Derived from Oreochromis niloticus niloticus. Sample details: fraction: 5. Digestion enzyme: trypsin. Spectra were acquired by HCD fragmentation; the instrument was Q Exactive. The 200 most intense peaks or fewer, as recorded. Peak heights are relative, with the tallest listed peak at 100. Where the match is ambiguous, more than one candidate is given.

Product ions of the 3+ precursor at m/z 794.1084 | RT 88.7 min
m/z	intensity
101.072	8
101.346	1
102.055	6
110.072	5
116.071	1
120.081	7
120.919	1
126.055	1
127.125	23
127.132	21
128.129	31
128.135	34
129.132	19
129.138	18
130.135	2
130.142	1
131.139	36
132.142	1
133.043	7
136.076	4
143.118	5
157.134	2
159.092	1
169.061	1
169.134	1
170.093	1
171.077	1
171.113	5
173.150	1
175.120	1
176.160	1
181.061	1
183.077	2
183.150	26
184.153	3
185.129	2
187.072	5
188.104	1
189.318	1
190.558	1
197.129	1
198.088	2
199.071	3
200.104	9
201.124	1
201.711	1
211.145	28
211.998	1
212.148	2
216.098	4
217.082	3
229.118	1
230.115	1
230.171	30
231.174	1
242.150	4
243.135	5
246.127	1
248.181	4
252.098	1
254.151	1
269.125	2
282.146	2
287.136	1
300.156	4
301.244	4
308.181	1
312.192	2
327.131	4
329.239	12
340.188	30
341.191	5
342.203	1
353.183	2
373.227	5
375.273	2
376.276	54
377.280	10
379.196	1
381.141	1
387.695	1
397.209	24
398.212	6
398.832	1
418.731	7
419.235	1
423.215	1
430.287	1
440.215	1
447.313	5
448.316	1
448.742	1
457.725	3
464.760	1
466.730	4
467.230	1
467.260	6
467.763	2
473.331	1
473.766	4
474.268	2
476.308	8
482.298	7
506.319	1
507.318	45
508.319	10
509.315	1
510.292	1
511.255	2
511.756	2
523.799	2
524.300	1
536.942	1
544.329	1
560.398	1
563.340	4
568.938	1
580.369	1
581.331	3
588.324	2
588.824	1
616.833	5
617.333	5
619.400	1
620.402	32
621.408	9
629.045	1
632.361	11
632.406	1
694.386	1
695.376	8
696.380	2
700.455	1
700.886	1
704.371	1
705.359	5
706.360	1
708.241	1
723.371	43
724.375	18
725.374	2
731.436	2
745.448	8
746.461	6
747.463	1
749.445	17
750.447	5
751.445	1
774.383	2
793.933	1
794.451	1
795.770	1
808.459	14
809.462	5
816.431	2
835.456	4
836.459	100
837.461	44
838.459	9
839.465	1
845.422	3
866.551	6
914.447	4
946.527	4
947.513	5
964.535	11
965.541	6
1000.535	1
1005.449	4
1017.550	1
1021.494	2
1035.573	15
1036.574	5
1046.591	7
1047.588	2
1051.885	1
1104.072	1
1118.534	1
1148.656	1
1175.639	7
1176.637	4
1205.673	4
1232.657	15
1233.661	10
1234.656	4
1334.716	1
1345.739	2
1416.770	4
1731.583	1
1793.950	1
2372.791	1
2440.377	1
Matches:
1. (tmt)-VFSC(cam)IPLEGLAQSELMK(tmt)	99%
Formula: C101[13C]8H180N22[15N]2O30S2
Monoisotopic mass: 2379.2948 Da
Error: +3.6 ppm
Matched intensity: 83%
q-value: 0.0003
Source protein: Phenylalanine--tRNA ligase alpha subunit (FARSA, I3JMS7)
Location: 80-96
Protein's organism: Oreochromis niloticus
Neutral mass: 2379.303 Da
Residues whose order the peaks leave open: P6-L7, Q12-S13
Fragment ions: {"376.28": "y1", "507.32": "y2", "620.40": "y3", "749.45": "y4", "964.54": "y6", "1035.57": "y7", "1148.66": "y8", "1205.67": "y9", "1334.72": "y10", "329.24": "b1", "476.31": "b2", "563.34": "b3", "723.37": "b4", "836.46": "b5", "1046.59": "b7", "1175.64": "b8", "1232.66": "b9", "1345.74": "b10", "1416.77": "b11", "731.44": "y4-H2O", "946.53": "y6-H2O", "947.51": "y6-NH3", "473.77": "y6-H2O²⁺", "705.36": "b4-H2O", "301.24": "a1", "695.38": "a4", "808.46": "a5", "143.12": "GL-CO internal", "157.13": "LA-CO internal", "169.06": "EG-H2O internal", "171.11": "GL internal", "183.15": "IP-CO internal", "185.13": "LA internal", "187.07": "EG internal", "188.10": "QS-CO internal", "198.09": "QS-H2O internal", "199.07": "SE-H2O internal", "200.10": "AQ internal", "211.15": "IP internal", "216.10": "QS internal", "217.08": "SE internal", "242.15": "GLA internal", "243.14": "LE internal", "269.13": "AQS-H2O internal", "282.15": "LEG-H2O internal", "287.14": "AQS internal", "300.16": "LEG internal", "340.19": "PLE internal", "397.21": "PLEG internal", "510.29": "PLEGL internal", "581.33": "PLEGLA internal", "101.07": "imm. Q", "102.06": "imm. E", "120.08": "imm. F", "133.04": "imm. C(cam)", "230.17": "cleaved tag", "127.13": "tag reporter", "127.13": "tag reporter", "128.13": "tag reporter", "128.14": "tag reporter", "129.13": "tag reporter", "129.14": "tag reporter", "130.14": "tag reporter", "130.14": "tag reporter", "131.14": "tag reporter", "132.14": "tag reporter 13C", "184.15": "IP-CO internal 13C", "212.15": "IP internal 13C", "231.17": "cleaved tag 13C", "341.19": "PLE internal 13C", "377.28": "y1 13C", "398.21": "PLEG internal 13C", "474.27": "y6-H2O²⁺ 13C", "508.32": "y2 13C", "621.41": "y3 13C", "696.38": "a4 13C", "706.36": "b4-H2O 13C", "724.38": "b4 13C", "725.37": "b4 13C2", "750.45": "y4 13C", "751.45": "y4 13C2", "809.46": "a5 13C", "837.46": "b5 13C", "838.46": "b5 13C2", "839.47": "b5 13C3", "965.54": "y6 13C", "1036.57": "y7 13C", "1047.59": "b7 13C", "1176.64": "b8 13C", "1233.66": "b9 13C", "1234.66": "b9 13C2"}